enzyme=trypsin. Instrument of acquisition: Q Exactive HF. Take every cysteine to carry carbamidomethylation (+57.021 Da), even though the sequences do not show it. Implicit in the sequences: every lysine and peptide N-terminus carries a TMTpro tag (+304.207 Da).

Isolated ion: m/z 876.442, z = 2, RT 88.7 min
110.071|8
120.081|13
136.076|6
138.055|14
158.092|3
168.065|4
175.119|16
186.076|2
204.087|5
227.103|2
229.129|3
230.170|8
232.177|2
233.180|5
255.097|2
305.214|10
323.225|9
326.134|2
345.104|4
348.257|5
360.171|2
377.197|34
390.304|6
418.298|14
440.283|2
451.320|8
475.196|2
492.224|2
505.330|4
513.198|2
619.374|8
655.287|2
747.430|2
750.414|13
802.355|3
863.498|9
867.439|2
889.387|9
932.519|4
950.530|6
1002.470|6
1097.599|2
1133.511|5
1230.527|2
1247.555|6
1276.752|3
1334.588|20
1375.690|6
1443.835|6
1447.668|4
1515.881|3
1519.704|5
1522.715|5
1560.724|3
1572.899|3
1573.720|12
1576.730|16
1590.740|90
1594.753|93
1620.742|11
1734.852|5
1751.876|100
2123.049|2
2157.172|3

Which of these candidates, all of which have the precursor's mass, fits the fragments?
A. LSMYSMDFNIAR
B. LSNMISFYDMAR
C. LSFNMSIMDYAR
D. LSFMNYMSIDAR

B, that is, LSNMISFYDMAR.

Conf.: very high
Marked peaks: 120.081 immonium F, 136.076 immonium Y, 158.092 y1-NH3, 175.119 y1, 229.129 y2-NH3, 305.214 intact tag, 360.171 y3-NH3, 377.197 y3, 390.304 a1, 418.298 b1, 475.196 y4-NH3, 492.224 y4, 505.330 b2, 513.198 internal SFYD, 619.374 b3, 655.287 y5, 750.414 b4, 802.355 y6, 863.498 b5, 867.439 prec-H2O^2, 889.387 y7, 932.519 b6-H2O, 950.530 b6, 1002.470 y8, 1097.599 b7, 1133.511 y9, 1230.527 y10-NH3, 1247.555 y10, 1334.588 y11, 1375.690 b9, 1751.876 prec